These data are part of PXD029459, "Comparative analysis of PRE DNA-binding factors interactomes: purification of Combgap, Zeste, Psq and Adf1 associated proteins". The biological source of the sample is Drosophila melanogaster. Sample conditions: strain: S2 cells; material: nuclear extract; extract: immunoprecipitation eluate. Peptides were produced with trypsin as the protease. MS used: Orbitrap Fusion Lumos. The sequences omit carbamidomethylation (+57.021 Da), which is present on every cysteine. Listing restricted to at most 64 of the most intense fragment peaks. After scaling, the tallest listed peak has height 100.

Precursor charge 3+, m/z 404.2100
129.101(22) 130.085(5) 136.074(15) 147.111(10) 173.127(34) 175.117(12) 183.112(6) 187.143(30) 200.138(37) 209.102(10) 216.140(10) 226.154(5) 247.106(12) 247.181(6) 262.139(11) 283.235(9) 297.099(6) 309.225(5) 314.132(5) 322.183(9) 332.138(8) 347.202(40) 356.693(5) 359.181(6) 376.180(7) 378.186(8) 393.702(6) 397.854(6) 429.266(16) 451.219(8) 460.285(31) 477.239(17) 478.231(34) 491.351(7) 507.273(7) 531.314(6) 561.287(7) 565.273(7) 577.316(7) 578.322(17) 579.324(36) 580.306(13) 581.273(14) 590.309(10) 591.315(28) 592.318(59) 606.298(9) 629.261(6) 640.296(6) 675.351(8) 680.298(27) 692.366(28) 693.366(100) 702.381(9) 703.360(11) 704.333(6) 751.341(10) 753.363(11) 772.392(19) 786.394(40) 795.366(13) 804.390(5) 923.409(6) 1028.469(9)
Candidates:
* AHLENDAIATR [0.99]
PTMs: none
Calculated mass: 1209.6102 Da
Share of listed intensity explained: 18%
Protein: Dolichyl-phosphate beta-glucosyltransferase (wol, Q9VLQ1)
Observed mass: 1209.608 Da
Assigned peaks: {"y3": 347.202, "y4": 460.285, "b6": 680.298, "y1": 175.117, "b7": 751.341, "b2": 209.102, "b3": 322.183, "b4": 451.219, "b6-17^2": 332.138, "b5": 565.273, "y10-18^2": 561.287, "y5": 531.314}